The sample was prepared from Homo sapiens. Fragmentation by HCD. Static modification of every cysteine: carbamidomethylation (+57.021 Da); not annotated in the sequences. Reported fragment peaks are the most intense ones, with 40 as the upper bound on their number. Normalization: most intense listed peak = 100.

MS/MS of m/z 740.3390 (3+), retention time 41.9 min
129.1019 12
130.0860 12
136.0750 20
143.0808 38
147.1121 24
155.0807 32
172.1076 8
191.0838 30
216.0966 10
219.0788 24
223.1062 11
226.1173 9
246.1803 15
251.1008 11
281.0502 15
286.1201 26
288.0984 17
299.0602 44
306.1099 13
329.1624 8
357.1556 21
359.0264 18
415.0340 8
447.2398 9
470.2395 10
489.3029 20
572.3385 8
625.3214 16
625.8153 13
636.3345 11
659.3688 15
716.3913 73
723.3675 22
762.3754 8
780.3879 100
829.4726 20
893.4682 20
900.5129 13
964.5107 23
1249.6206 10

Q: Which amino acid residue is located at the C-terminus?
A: It is lysine (K).

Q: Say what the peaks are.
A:
m/z 147.1121: y1
m/z 246.1803: y2
m/z 489.3029: y5
m/z 636.3345: y6
m/z 723.3675: y7
m/z 780.3879: y8
m/z 893.4682: y9
m/z 447.2398: y9++
m/z 964.5107: y10
m/z 1249.6206: y13
m/z 219.0788: b2
m/z 306.1099: b3
m/z 129.1019: y1-H2O
m/z 130.0860: y1-NH3
m/z 572.3385: y6-CH4SO
m/z 659.3688: y7-CH4SO
m/z 716.3913: y8-CH4SO
m/z 762.3754: y8-H2O
m/z 829.4726: y9-CH4SO
m/z 900.5129: y10-CH4SO
m/z 288.0984: b3-H2O
m/z 191.0838: a2
m/z 155.0807: int PG
m/z 216.0966: int SQ
m/z 223.1062: int SY-CO
m/z 251.1008: int SY
m/z 286.1201: int PGM
m/z 357.1556: int PGMA
m/z 470.2395: int PGMAL
m/z 136.0750: imm(Y)

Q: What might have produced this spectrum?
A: SMSYSQQGTPGMALGSM(ox)GSVVK
Confidence in the match: 99%